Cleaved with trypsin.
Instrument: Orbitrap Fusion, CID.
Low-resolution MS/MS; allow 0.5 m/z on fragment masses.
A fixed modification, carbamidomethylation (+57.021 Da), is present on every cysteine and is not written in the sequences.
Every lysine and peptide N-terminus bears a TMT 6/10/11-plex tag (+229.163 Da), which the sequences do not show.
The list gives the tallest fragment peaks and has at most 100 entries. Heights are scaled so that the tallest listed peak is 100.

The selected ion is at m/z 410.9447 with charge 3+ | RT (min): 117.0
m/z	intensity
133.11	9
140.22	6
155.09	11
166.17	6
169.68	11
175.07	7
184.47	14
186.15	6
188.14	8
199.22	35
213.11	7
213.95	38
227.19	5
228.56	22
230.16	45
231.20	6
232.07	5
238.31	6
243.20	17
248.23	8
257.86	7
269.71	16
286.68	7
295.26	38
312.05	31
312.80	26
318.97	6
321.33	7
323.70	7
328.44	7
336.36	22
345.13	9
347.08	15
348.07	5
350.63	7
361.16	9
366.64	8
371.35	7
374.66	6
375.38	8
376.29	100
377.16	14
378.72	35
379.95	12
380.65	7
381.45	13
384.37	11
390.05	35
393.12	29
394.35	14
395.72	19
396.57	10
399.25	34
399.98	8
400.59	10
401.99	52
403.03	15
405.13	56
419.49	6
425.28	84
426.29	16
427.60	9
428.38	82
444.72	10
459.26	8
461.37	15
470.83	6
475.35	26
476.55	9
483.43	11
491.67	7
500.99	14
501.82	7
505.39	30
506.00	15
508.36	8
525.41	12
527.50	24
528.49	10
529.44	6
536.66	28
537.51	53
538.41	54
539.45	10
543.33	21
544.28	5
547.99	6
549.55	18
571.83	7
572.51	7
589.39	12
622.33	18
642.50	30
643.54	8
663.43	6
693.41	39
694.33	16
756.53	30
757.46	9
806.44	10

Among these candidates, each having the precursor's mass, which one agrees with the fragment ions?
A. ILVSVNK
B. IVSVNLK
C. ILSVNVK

Answer: C

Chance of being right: 90%
Ion assignments: y3++ (295.26) | y1 (376.29) | y1 isotope (377.16) | b5++ (378.72) | precursor-H2O+++ (405.13) | a2 or b6++ (428.38) | y6++ (444.72) | y2 (475.35) | y2 isotope (476.55) | b3-H2O (525.41) | b3 (543.33) | b3 isotope (544.28) | y3 (589.39) | b4 (642.50) | b4 isotope (643.54) | b5 (756.53) | b5 isotope (757.46)